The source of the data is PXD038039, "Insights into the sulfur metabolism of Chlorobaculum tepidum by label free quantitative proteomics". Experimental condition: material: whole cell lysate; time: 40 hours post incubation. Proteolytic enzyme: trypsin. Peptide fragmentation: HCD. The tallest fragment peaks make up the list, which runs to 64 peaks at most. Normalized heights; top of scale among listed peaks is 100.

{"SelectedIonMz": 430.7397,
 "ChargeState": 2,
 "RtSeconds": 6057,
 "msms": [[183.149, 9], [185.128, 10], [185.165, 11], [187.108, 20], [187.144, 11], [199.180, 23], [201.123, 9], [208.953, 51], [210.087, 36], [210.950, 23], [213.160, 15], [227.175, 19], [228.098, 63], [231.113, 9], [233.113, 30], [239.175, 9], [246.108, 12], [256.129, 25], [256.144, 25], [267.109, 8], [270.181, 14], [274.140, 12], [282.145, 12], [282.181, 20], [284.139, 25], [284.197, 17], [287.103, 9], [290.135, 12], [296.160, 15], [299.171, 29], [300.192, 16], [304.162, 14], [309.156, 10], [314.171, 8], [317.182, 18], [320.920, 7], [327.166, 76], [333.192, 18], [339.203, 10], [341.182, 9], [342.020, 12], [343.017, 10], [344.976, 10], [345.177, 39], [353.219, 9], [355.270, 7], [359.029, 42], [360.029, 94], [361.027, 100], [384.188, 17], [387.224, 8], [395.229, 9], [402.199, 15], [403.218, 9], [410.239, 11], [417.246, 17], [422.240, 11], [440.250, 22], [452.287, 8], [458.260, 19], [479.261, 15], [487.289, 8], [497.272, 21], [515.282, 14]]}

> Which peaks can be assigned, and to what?
228.098 [b3-H2O] | 233.113 [y2] | 246.108 [b3] | 256.129 [internal SSV-H2O] | 270.181 [internal IGV] | 274.140 [internal SSV] | 282.181 [internal SVI-H2O] | 284.197 [internal IIG] | 290.135 [y3] | 300.192 [internal SVI] | 317.182 [a4] | 327.166 [b4-H2O] | 345.177 [b4] | 387.224 [internal SSVI] | 403.218 [y4] | 440.250 [b5-H2O] | 458.260 [b5]

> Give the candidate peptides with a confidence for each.
ASSVIIGVD
Estimated confidence: 99%

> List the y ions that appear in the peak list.
y2, y3 and y4.

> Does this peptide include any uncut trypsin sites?
None.

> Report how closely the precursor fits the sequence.
With a calculated m/z of 430.7398, the error comes to -0.3 ppm.